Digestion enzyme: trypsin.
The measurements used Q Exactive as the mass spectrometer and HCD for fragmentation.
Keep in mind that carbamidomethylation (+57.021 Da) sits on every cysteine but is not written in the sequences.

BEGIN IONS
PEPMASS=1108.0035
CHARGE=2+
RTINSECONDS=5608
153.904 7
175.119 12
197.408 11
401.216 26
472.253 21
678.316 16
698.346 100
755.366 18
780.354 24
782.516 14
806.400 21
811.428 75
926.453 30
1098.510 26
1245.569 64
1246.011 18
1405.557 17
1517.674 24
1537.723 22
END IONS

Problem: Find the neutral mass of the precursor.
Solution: 2213.992 Da, from (m/z − 1.00728) × 2.

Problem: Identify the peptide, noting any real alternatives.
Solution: KEDGTFYEFGDDIPEAPER [near certain, 99%]

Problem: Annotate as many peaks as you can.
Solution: 175.12 y1; 401.22 y3; 472.25 y4; 698.35 y6; 811.43 y7; 926.45 y8; 1098.51 y10; 1245.57 y11; 678.32 b6

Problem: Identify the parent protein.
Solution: Asparagine--tRNA ligase, cytoplasmic (Nars1, Q8BP47), residues 418 to 436.

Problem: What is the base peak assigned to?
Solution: m/z 698.346 represents y6, namely the last 6 residues (PEAPER), charge 1+.

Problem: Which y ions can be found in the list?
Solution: y1, y3, y4, y6, y7, y8, y10 and y11.